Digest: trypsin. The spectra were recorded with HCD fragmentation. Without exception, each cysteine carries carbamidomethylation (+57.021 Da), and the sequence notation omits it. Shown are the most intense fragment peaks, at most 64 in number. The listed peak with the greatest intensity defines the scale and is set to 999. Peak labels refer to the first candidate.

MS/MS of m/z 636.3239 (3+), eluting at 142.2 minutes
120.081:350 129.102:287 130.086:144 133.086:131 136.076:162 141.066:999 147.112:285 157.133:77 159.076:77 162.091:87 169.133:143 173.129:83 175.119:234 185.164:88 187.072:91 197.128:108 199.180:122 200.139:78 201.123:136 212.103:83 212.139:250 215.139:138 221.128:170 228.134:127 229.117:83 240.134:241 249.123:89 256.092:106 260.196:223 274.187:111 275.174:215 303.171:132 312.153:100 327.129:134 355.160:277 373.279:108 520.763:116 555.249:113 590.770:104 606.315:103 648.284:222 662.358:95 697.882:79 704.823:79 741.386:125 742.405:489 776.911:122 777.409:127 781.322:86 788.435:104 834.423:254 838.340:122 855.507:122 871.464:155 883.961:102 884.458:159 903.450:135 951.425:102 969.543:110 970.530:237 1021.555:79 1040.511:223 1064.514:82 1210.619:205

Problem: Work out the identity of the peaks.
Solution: y_1 +K (147.11) | y_2 +I (260.20) | y_3 +I (373.28) | y_6 +YHD (788.44) | y_7 +D (903.45) | y_8 +H (1040.51) | y_8++ (520.76) | y_10 +GL (1210.62) | y_11++ +L (662.36) | y_12++ +A (697.88) | y_13++ +S (741.39) | y_14++ +A (776.91) | y_15++ +D (834.42) | y_16++ +V (883.96) | b_1 +[+43.0058]-P (141.07) | b_2 +V (240.13) | b_3 +D (355.16) | y_1-H2O (129.10) | y_1-NH3 (130.09) | a_2 (212.14) | AS internal (159.08) | DA internal (187.07) | DI-CO internal (201.12) | DI internal (229.12) | imm Y (136.08) | y_14++ isotope (777.41) | y_16++ isotope (884.46)

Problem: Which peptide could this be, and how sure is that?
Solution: [+43.0058]-PVDASALGLHDYHDIIK, very high, 99%

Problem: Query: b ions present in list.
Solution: b1, b2 and b3.